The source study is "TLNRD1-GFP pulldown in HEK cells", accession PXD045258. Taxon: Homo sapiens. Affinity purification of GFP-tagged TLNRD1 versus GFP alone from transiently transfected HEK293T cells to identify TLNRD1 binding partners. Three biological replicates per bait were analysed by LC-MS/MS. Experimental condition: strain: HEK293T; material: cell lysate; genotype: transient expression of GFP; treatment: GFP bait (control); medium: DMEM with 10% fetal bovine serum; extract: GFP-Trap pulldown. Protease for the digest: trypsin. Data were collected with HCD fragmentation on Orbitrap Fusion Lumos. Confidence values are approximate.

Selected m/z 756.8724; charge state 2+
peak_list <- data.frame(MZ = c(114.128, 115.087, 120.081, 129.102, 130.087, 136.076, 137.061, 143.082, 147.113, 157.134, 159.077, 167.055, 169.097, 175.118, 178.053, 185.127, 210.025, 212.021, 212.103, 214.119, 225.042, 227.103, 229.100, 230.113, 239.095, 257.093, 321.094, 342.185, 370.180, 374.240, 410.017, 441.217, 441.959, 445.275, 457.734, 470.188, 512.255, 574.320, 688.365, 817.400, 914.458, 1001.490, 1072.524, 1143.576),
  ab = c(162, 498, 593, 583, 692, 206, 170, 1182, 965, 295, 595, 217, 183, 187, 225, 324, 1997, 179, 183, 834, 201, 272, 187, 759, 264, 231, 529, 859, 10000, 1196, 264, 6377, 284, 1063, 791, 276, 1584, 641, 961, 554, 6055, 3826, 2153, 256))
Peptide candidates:
1) C(+39.99)LLAASPENEAGGLK, 0.75
Neutral mass: 1511.730 Da
Annotated peaks:
115.087	internal AA-CO
129.102	y1-H2O
130.087	y1-NH3
143.082	internal AA
147.113	y1
157.134	internal LA-CO
159.077	internal AS
185.127	internal LA
212.103	internal AAS-H2O
227.103	internal PE
229.100	a2
230.113	internal AAS
257.093	b2
342.185	a3
370.180	b3
374.240	y4
441.217	b4
445.275	y5
457.734	y9²⁺
470.188	internal PENE
512.255	b5
574.320	y6
688.365	y7
817.400	y8
914.458	y9
1001.490	y10
1072.524	y11
1143.576	y12